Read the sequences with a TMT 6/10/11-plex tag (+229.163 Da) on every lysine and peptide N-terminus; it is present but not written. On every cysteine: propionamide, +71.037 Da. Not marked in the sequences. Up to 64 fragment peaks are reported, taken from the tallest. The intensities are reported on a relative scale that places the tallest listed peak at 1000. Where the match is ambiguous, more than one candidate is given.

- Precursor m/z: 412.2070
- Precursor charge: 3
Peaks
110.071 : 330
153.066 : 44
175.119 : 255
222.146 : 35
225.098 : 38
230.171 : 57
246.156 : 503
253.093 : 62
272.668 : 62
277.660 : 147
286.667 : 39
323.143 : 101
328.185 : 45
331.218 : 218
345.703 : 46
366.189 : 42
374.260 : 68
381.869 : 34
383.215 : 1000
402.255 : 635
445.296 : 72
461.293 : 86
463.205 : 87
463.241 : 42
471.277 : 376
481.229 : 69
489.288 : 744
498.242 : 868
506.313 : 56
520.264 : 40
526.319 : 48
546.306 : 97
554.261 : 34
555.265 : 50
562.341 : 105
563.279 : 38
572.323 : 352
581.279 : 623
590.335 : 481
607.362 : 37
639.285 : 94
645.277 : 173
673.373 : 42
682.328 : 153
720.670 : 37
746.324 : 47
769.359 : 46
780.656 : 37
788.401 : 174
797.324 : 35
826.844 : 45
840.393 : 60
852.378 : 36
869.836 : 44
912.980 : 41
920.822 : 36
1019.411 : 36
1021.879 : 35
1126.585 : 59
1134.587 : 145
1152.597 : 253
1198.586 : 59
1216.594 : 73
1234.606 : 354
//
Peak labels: 175.119 = y(1) | 246.156 = y(2) | 383.215 = y(3) | 498.242 = y(4) | 645.277 = y(5) | 323.143 = y(5)^2 | 746.324 = y(6) | 331.218 = b(1) | 402.255 = b(2) | 489.288 = b(3) | 590.335 = b(4) | 366.189 = y(3)-NH3 | 581.279 = y(5)-CH4SO | 682.328 = y(6)-CH4SO | 769.359 = y(7)-CH4SO | 840.393 = y(8)-CH4SO | 471.277 = b(3)-H2O | 572.323 = b(4)-H2O | 673.373 = b(5)-CH4SO | 788.401 = b(6)-CH4SO | 374.260 = a(2) | 461.293 = a(3) | 562.341 = a(4) | 1234.606 = precursor | 225.098 = internal DH-CO | 253.093 = internal DH | 110.071 = H immonium | 230.171 = tag ion
Suggested sequence: TASTM(ox)DHAR (very high)
Mods: oxidation on M5
Theoretical neutral mass: 1233.5975 Da
Precursor mass error: +1.4 ppm
Share of listed intensity explained: 79%
Precursor neutral mass: 1233.599 Da
Cleavage: one end was not made by the enzyme
Stretches of unproven order: none

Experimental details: Source organism: Mus musculus. Recorded for this sample: material: brain myelin; mixed conditions: wild type and FA2H knockout at 6, 13 and 17 months. Proteolytic enzyme: trypsin. Spectra were acquired on LTQ Orbitrap Velos. Peaks come from MaxQuant's processed lists, in which most multiply charged fragments are given as 1+.